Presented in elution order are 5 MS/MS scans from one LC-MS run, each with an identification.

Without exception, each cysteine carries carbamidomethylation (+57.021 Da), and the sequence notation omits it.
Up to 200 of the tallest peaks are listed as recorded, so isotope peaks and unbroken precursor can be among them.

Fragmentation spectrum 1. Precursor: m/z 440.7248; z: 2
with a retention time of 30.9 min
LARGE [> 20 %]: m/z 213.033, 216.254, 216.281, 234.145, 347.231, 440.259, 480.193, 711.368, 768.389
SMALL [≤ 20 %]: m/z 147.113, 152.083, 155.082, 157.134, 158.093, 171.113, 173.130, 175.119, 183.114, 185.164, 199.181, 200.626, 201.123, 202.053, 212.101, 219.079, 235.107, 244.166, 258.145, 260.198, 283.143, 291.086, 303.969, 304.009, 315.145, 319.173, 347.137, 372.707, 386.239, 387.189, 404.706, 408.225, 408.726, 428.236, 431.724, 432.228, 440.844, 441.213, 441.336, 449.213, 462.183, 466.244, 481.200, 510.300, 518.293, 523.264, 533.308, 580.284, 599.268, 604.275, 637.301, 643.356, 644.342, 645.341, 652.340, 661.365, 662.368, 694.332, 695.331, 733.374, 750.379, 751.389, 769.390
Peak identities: y(2) at 234.145, y(3) at 347.231, y(1) at 147.113, y(5)-NH3 at 644.342, y(5) at 661.365, b(2)-CH4SO at 155.082, p-CH4SO++ at 408.225, p-CH4SO++ 13C at 408.726, y(5) 13C at 662.368, b(2) at 219.079, y(5)-NH3 13C at 645.341, y(5)-H2O at 643.356, y(4) at 533.308, b(3) at 347.137, b(3)-CH4SO at 283.143, y(6)-CH4SO++ at 372.707, y(6)++ at 404.706
Peptide call: AM[+15.9949]QWISK with an M+1 precursor (very strong, 99%)
Modified residues: oxidation on M2

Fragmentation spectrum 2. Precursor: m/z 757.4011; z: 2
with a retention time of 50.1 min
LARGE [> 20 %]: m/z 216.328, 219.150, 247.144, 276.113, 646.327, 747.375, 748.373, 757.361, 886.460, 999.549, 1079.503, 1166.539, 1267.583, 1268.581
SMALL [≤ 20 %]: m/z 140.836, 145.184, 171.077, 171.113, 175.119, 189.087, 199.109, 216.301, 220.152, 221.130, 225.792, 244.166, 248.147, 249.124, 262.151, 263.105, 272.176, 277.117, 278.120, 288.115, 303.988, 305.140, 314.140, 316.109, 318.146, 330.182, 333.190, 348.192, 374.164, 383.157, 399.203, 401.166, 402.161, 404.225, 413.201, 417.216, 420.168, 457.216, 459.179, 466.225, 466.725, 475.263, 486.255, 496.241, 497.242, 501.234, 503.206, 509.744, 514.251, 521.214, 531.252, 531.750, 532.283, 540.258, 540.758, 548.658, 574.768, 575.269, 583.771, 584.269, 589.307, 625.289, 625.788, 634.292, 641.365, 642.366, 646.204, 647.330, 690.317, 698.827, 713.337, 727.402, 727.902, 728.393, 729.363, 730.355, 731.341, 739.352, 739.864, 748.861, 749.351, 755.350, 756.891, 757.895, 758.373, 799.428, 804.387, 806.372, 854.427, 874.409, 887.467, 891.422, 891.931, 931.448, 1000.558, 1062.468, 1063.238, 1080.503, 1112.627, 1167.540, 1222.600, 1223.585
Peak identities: y(10) at 999.549, y(9) at 886.460, y(10) 13C at 1000.558, b(5)-H2O at 496.241, y(9) 13C at 887.467, y(8) at 799.428, y(7) at 728.393, y(6) at 641.365, b(4) at 401.166, b(4)-H2O at 383.157, y(2) at 244.166, a(5) at 486.255, b(5) at 514.251, b(5)-H2O 13C at 497.242, y(11) at 1112.627, y(6) 13C at 642.366, a(2) at 171.113, b(2) at 199.109, b(9)-H2O at 854.427, b(3) at 314.140
Peptide call: TPDSILSASPATQPK with an M+1 precursor (strong, 90%)
Modified residues: none

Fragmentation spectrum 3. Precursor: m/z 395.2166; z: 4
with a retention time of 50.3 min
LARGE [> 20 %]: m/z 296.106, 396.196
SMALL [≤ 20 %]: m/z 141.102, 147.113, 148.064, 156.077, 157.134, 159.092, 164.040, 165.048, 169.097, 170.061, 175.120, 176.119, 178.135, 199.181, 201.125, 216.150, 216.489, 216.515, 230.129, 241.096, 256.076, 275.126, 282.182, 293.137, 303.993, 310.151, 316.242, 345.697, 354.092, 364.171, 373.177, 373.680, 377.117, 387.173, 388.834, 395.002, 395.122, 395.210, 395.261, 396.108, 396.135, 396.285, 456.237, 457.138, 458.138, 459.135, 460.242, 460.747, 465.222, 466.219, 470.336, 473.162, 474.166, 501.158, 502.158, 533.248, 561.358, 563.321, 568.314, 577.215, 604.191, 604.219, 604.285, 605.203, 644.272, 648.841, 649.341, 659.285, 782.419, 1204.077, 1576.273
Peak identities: b(2) at 169.097, a(2) at 141.102, y(1) at 147.113, b(3) at 282.182, y(11)++ 13C at 649.341, y(8)++ at 460.242, y(11)++ at 648.841, y(7) at 782.419, y(8)++ 13C at 460.747, b(8)++ at 456.237
Peptide call: PAILTYHDVGLNHK (strong, 90%)
Modified residues: none
Error: +0.7 ppm

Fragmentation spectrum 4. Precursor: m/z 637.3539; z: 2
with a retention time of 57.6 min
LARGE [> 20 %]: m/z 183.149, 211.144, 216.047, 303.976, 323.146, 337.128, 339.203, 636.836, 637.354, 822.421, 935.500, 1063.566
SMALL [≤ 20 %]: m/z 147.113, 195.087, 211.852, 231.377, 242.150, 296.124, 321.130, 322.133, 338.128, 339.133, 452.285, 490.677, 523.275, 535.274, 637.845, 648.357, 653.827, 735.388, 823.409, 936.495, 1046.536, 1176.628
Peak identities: a(2) at 183.149, y(9) at 935.500, b(3) at 339.203, y(8) at 822.421, y(10) at 1063.566, p++ at 637.354, b(2) at 211.144, y(5) at 535.274, y(10)-NH3 at 1046.536, y(7) at 735.388, int. LQ at 242.150, b(4) at 452.285, y(10)-H2O++ at 523.275, y(6) at 648.357, y(1) at 147.113
Peptide call: PLQISSLSEATK (very strong, 99%)
Modified residues: none
Error: +0.6 ppm

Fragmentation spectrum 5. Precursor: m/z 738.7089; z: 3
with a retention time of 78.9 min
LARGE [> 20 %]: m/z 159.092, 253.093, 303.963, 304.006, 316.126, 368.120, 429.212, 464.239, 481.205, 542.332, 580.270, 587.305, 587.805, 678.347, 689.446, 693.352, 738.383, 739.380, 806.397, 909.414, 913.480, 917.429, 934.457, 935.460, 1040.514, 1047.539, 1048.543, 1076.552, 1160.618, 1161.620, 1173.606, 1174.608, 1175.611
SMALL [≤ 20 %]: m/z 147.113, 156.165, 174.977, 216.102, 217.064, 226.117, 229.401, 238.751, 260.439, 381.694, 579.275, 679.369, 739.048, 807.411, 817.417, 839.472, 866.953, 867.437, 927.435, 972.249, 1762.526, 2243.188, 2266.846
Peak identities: y(10) at 1173.606, y(10) 13C at 1174.608, y(5) at 542.332, b(5) at 580.270, b(3) at 368.120, y(10)++ at 587.305, b(2) at 253.093, b(4) at 481.205, b(6) at 693.352, y(10) 13C2 at 1175.611, y(8) at 913.480, b(8)-H2O at 909.414, y(9) at 1076.552, b(9) at 1040.514, y(10)++ 13C at 587.805, y(14)++ at 817.417, b(7)-H2O++ at 381.694, y(15)++ at 866.953, y(1) at 147.113, b(8) at 927.435, int. PQ at 226.117
Peptide call: DHDIVISM[+15.9949]LPYSFHPQVAK with an M+1 precursor (very strong, 99%)
Modified residues: oxidation on M8

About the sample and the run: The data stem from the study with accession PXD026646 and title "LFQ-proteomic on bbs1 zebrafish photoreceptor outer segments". Organism(s): Danio rerio. Conditions of this sample: material: photoreceptor outer segments (retina); genotype: bbs1 knockout; time: adult, 5 months; extract: sucrose gradient enriched outer segments. Protease: trypsin. Instrument and fragmentation method: Q Exactive HF, HCD.